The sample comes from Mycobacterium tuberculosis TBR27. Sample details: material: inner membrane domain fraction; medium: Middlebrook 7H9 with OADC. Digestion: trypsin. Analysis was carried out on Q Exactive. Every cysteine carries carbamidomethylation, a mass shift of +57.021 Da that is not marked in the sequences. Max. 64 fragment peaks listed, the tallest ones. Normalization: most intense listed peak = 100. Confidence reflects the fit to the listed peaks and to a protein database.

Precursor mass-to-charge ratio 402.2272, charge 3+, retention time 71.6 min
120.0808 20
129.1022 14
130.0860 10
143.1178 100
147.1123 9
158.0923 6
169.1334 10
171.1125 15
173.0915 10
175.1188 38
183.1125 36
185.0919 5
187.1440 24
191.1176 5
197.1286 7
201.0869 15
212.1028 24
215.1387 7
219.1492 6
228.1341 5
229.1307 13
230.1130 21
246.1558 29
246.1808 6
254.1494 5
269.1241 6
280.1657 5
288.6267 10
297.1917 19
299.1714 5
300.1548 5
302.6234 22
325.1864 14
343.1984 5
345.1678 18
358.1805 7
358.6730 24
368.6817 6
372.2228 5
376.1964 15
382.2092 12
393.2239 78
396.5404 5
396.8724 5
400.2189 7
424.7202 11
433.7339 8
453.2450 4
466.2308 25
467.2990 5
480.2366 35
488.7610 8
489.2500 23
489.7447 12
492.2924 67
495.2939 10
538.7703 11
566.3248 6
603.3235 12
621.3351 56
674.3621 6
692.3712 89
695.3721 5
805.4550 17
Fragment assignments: y1 at 175.1188, y2 at 246.1558, y3 at 393.2239, y4 at 492.2924, y5 at 621.3351, y6 at 692.3712, y7 at 805.4550, b2 at 171.1125, b3 at 228.1341, b4 at 299.1714, b5 at 400.2189, y1-NH3 at 158.0923, y2-NH3 at 229.1307, y3-NH3 at 376.1964, y5-H2O at 603.3235, y6-H2O at 674.3621, b5-H2O at 382.2092, b6-H2O at 495.2939, b7-H2O at 566.3248, b8-H2O at 695.3721, a2 at 143.1178, a5 at 372.2228, int. AT at 173.0915, int. TI-CO at 187.1440, int. TI-H2O at 197.1286, int. AE at 201.0869, int. GAT-H2O at 212.1028, int. TI at 215.1387, int. GAT at 230.1130, int. AEV at 300.1548, int. IGAT at 343.1984, immonium F at 120.0808
Best match: GIGATIAEVFAR [0.99]
Elemental formula: C54H89N15O16; Calculated monoisotopic mass: 1203.6612 Da; Error: -1.2 ppm; Matched intensity: 65%; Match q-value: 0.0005; Protein: 3-oxoacyl-[acyl-carrier-protein] reductase [NADH] (fabG4, I6Y778); Taxon: Mycobacterium tuberculosis; Residues whose order the peaks leave open: G1-I2